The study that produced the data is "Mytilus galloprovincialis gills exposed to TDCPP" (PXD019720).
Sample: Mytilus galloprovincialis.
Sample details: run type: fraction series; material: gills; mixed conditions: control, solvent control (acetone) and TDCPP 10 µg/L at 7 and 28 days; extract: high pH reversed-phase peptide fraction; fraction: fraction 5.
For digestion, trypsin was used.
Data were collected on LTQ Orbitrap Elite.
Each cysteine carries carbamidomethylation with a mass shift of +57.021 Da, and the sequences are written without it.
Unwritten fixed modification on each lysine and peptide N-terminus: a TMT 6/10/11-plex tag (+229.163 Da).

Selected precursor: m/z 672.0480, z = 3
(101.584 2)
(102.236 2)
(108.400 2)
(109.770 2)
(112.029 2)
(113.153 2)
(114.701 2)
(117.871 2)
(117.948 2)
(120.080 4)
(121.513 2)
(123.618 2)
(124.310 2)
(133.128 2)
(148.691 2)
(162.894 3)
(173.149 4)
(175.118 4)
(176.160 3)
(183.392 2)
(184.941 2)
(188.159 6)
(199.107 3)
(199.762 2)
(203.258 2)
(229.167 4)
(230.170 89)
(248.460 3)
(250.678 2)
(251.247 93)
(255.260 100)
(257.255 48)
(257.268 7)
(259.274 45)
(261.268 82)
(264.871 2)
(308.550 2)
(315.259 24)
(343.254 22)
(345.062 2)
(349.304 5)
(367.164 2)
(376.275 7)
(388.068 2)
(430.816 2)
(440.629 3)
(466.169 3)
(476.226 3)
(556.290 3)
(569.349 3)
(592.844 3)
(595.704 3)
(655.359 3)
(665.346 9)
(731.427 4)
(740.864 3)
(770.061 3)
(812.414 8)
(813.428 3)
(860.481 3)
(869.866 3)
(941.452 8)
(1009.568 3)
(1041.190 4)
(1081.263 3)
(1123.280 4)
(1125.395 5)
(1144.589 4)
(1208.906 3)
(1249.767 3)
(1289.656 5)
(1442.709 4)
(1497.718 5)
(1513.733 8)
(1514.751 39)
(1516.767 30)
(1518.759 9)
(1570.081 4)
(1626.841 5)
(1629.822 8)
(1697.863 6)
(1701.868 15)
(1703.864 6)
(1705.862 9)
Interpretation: LPEFKEFCEK [90%]
Elemental formula: C85[13C]12H151N16[15N]3O24S; Calculated mass: 2013.1214 Da; Share of listed intensity explained: 20%; Bond coverage: 6 of 9; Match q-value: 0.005; Protein: Arginine kinase (MGAL_10B039074, A0A8B6G3L2); Protein's organism: Mytilus galloprovincialis; Neutral mass: 2013.122 Da
Fragment assignments: [(120.08, "imm F"), (230.17, "tag ion"), (315.26, "a1"), (343.25, "b1"), (376.28, "y1"), (569.35, "b3"), (665.35, "y3"), (812.41, "y4"), (941.45, "y5")]